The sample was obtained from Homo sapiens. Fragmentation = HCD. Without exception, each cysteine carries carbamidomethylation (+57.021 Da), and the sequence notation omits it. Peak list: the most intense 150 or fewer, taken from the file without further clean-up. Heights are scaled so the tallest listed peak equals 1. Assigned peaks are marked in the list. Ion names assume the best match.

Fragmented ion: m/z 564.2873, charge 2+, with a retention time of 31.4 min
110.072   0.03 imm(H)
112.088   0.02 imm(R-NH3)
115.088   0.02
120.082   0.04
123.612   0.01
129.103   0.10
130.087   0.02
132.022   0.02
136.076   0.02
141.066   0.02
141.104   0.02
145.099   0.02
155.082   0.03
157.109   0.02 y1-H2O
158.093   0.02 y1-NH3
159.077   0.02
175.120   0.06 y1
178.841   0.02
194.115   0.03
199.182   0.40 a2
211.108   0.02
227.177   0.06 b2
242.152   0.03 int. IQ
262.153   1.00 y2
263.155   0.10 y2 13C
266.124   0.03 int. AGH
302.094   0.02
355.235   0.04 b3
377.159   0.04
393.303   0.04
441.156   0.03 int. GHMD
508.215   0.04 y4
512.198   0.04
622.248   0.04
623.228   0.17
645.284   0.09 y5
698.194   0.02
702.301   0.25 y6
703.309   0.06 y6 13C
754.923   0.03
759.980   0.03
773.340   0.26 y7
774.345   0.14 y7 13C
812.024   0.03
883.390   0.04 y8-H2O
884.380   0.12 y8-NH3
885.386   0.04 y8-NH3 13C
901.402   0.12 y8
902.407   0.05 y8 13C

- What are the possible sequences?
  LIQAGHMDSR (prob. 0.99)

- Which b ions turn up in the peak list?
  b2 and b3.

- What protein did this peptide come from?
  Bromodomain-containing protein 8 (BRD8, Q9H0E9), residues 128 to 137.

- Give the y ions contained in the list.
  y1, y2, y4, y5, y6, y7 and y8.